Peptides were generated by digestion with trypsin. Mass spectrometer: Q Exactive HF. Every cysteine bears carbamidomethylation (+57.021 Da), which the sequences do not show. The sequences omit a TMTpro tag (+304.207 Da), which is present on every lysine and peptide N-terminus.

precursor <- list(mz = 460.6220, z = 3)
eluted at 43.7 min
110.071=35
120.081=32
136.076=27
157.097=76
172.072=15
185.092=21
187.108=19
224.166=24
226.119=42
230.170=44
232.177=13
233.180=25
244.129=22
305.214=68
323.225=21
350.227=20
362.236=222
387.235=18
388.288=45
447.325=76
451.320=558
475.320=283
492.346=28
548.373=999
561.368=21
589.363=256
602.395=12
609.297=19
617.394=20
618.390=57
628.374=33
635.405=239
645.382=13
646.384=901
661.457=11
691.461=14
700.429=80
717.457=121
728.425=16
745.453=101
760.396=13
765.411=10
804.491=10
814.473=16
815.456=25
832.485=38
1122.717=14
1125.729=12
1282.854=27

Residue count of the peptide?
The peptide has 8 residues.

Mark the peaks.
451.320 y1
548.373 y2
635.405 y3
362.236 b1
475.320 b2
589.363 b3
646.384 b4
745.453 b5
832.485 b6
617.394 y3-18
628.374 b4-18
728.425 b5-17
814.473 b6-18
815.456 b6-17
447.325 a2
561.368 a3
618.390 a4
717.457 a5
804.491 a6
157.097 internal GV
172.072 internal NG
185.092 internal SP
187.108 internal VS
226.119 internal GVS-18
244.129 internal GVS
305.214 tag ion

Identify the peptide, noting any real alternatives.
1) GINGVSPK (prob. 99%)

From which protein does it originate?
Large ribosomal subunit protein uL30 (Rpl7, P05426), residues 109 to 116 (shared; other genes: 1).

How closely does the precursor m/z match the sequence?
The theoretical m/z is 460.6216, which gives an error of +0.9 ppm.

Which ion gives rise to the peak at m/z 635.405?
What appears at m/z 635.405 is y3, namely the last 3 residues (SPK), charge 1+.

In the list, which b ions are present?
b1, b2, b3, b4, b5 and b6.